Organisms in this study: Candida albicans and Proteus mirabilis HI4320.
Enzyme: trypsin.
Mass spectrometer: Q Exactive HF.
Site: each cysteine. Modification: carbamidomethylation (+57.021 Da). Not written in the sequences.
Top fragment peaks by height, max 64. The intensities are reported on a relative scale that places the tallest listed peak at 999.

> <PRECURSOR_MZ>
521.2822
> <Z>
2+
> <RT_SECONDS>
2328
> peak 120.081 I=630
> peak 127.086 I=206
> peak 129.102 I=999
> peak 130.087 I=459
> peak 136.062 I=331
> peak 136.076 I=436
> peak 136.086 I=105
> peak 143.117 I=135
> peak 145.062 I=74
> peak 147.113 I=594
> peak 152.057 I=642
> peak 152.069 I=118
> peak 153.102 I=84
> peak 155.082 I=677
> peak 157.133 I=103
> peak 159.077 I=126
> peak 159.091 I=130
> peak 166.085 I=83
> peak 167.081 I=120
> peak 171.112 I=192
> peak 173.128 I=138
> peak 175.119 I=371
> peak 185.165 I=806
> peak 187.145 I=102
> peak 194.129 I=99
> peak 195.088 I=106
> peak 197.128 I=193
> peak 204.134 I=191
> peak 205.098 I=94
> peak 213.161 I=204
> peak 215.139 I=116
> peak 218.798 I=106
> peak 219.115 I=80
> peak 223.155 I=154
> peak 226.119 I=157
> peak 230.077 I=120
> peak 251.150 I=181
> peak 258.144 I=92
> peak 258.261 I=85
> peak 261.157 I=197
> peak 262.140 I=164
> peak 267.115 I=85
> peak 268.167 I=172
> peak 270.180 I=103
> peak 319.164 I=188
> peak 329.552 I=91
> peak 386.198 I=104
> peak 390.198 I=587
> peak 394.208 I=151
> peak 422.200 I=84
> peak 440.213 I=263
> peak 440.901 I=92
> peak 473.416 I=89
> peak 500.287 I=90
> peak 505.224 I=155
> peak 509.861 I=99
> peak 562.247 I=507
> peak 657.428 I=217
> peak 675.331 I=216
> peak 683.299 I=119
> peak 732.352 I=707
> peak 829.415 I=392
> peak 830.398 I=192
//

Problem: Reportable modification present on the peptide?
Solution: No modification to report.

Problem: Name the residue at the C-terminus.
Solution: It is lysine (K).

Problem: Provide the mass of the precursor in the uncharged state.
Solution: Multiplying (m/z − 1.00728) by 2 gives a neutral mass of 1040.550 Da.

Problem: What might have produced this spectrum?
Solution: IVPGLGDAGDK [confident]

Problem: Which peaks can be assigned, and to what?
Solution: y1 = 147.11, y2 = 262.14, y3 = 319.16, y4 = 390.20, y5 = 505.22, y6 = 562.25, y7 = 675.33, y8 = 732.35, b2 = 213.16, y1-H2O = 129.10, y1-NH3 = 130.09, a2 = 185.17, int. PGL = 268.17, int. PGLGD = 440.21

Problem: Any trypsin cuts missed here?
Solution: No.

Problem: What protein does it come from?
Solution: Uracil phosphoribosyltransferase (upp, B4EY88, Proteus mirabilis), residues 193 to 203.

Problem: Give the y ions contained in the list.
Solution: y1, y2, y3, y4, y5, y6, y7 and y8.